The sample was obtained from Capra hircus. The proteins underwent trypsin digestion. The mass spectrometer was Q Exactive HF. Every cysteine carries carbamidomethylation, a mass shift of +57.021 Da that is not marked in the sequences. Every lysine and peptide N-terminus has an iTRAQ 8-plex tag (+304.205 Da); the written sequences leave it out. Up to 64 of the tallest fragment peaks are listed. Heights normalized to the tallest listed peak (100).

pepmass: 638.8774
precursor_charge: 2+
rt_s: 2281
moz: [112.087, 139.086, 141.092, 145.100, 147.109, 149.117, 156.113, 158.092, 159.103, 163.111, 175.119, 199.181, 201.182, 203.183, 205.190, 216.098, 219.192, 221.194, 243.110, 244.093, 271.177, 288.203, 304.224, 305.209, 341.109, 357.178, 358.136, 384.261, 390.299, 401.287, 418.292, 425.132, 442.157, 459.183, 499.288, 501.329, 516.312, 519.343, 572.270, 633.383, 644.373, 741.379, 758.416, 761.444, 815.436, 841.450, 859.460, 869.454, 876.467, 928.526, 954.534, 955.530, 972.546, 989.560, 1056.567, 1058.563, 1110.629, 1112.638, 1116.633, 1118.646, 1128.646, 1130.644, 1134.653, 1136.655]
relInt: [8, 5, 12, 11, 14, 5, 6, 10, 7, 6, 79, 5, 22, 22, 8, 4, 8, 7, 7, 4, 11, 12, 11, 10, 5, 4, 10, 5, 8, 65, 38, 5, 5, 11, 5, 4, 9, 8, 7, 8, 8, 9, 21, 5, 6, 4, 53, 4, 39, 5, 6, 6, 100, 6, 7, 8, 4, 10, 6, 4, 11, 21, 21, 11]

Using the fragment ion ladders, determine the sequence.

The precursor is at m/z 638.8774, its charge is 2+, and its neutral mass is 1275.740 Da.

y ions, from the C-terminus, starting at water plus a proton (19.018):
y1 175.119: +156.101 = R
y2 288.203: +113.084 = L/I
y3 401.287: +113.084 = L/I
y4 516.312: +115.025 = D
y5 644.373: +128.061 = Q
y6 758.416: +114.043 = N
y7 859.460: +101.044 = T
From the last y ion to the intact peptide (MH+): 417.29 = L/I with the terminal +304.21

b-ion ladder, read starting at the N-terminus, from a single proton (1.007):
b1 418.292: +417.285 = L/I with the terminal +304.21
b2 519.343: +101.051 = T
b3 633.383: +114.040 = N
b4 761.444: +128.061 = Q
b5 876.467: +115.023 = D
b6 989.560: +113.093 = L/I
MH+ minus water minus the last b ion: 269.18 = a gap (could be L/I + R, in either order)

The peptide matched here is LTNQDLLR; its mass is calculated as 1275.745 Da. The mass differences alone cannot distinguish L from I.

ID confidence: high
Matched peaks: 972.546 b6-NH3; 175.119 y1; 401.287 y3; 859.460 y7; 876.467 b5; 418.292 b1; 758.416 y6; 288.203 y2; 459.183 int TNQD; 271.177 y2-NH3; 158.092 y1-NH3; 358.136 int NQD; 516.312 y4; 741.379 y6-NH3; 633.383 b3; 390.299 a1; 519.343 b2; 644.373 y5; 112.087 imm R-NH3; 243.110 int NQ; 989.560 b6; 384.261 y3-NH3; 499.288 y4-NH3; 761.444 b4; 357.178 int QDL; 244.093 int QD; 216.098 int TN; 501.329 b2-H2O; 841.450 y7-H2O